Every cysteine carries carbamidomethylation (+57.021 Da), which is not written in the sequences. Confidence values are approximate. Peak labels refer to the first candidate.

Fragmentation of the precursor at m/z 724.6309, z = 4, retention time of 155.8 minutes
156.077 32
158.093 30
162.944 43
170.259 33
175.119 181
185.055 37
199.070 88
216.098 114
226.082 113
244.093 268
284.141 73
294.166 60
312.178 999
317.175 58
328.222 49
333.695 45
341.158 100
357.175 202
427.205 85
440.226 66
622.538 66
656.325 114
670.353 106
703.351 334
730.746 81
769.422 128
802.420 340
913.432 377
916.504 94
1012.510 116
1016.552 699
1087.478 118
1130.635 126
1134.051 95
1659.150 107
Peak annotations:
* 158.093 = y1-17
* 175.119 = y1
* 216.098 = a2
* 226.082 = b2-18
* 244.093 = b2
* 284.141 = int PW
* 294.166 = y2-18
* 312.178 = y2
* 328.222 = int LLT
* 341.158 = int PWG
* 357.175 = b3
* 427.205 = y3
* 440.226 = int VPWG
* 703.351 = y5
* 802.420 = y6
* 913.432 = b8
* 1012.510 = b9
* 1016.552 = y8
What it could be:
  NELAVDRDVPWGVDSLLTLVYLDHR | strong
Modified residues: none
Elemental formula: C130H203N35O40
Error: +0.6 ppm
Bond coverage: 10 of 24
Neutral mass: 2894.494 Da
Order not shown by the fragments: N1-E2, A4-D8, P10-L17, T18-L19, Y21-L22

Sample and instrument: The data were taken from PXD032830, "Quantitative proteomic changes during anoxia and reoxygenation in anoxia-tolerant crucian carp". Experimental condition: organism: Carassius carassius. Peptides were generated by digestion with trypsin. What were the spectra measured on? Q Exactive.